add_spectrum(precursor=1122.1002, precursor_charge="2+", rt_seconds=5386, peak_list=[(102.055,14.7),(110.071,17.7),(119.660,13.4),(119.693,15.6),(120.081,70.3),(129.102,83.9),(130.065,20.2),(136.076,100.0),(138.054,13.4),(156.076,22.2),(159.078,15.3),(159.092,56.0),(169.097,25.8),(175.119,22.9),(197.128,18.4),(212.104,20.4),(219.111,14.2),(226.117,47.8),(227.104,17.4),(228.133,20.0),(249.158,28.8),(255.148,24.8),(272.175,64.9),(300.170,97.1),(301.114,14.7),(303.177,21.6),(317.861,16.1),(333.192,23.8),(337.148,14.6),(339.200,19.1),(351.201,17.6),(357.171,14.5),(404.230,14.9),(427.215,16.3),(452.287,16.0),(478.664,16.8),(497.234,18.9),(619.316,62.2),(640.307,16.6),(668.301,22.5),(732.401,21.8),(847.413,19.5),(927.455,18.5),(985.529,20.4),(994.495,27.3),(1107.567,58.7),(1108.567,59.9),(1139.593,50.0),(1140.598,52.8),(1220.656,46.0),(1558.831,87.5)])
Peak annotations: 333.192 -> y2, 404.230 -> y3, 619.316 -> y6, 732.401 -> y7, 994.495 -> y9, 1107.567 -> y10, 1220.656 -> y11, 300.170 -> b2, 129.102 -> y1-H2O, 668.301 -> b6-NH3, 272.175 -> a2, 339.200 -> int PQL, 452.287 -> int PQLI, 120.081 -> immonium F, 159.092 -> immonium W, 1108.567 -> y10 M+1
Candidate sequences:
- WLVDGNPQLILFDIGSAAWK [0.90]
Modified residues: none; Mass error: +3.2 ppm; Share of listed intensity explained: 46%; Bond coverage: 8 of 19; Source protein: Glycogen [starch] synthase (Glys, Q9VFC8); Position in protein: 129-148; Species: Drosophila melanogaster; Measured neutral mass: 2242.186 Da

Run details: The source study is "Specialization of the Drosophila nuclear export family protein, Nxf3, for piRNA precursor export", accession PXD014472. The sample comes from Drosophila melanogaster. The study asks how piRNA precursors from dual-strand clusters in Drosophila ovaries are exported from the nucleus, and identifies Bootlegger and Nxf3 as required factors. Nxf3 was immunoprecipitated from wild-type ovaries and its co-purifying proteins were identified by mass spectrometry. Conditions of this sample: strain: w1118; material: ovary; genotype: wild type (control); time: 3-5 days old; treatment: Nxf3 immunoprecipitation; extract: anti-Nxf3 immunoprecipitate, on-bead trypsin digest. The protease here was trypsin. MS instrument: Q Exactive HF | fragmentation: HCD.